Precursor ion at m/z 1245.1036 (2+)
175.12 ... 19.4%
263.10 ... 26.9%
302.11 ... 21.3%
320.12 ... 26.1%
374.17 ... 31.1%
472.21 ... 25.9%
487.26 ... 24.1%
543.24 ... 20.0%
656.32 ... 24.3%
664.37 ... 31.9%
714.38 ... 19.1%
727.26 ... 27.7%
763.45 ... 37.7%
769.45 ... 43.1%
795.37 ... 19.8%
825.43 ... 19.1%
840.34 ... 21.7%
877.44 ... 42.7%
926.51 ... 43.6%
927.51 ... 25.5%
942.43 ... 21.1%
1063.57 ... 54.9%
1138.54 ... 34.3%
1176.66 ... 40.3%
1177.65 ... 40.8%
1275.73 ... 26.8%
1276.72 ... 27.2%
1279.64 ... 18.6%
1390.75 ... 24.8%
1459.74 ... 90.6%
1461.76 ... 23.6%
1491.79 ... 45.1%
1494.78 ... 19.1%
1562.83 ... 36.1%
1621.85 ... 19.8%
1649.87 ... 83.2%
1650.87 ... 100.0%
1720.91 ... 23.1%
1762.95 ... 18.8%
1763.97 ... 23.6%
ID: DFGYDEISATDVLHYVASIFAR
Confidence: confident, 99%
Alternative assignments: none
Modified residues: none
Chemical formula: C114H165N27O36
Calculated monoisotopic mass: 2488.1911 Da
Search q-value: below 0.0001
Residues whose order the peaks leave open: D1-F2, Y4-E6, A17-A21
Fragment matches: 175.12 [y1], 664.37 [y6], 763.45 [y7], 926.51 [y8], 1063.57 [y9], 1176.66 [y10], 1275.73 [y11], 1390.75 [y12], 1491.79 [y13], 1562.83 [y14], 1649.87 [y15], 825.43 [y15++], 1762.95 [y16], 263.10 [b2], 320.12 [b3], 727.26 [b6], 840.34 [b7], 302.11 [b3-H2O], 1276.72 [y11 M+1], 1650.87 [y15 M+1], 1763.97 [y16 M+1]
Likely interfering peptide: INDEIALVQTLDFFTPIVDTPK/2 at m/z 1245.17, with 472.21 [b4], 656.32 [b6], 769.45 [y7], 1621.85 [y14], 1720.91 [y15]

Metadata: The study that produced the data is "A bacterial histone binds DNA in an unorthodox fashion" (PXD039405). Recorded for this sample: organism: Bdellovibrio bacteriovorus; material: cells; extract: whole cell extract; method: Q Exactive, HCD, 120 min gradient. The digest was prepared with trypsin. Frag. method: HCD.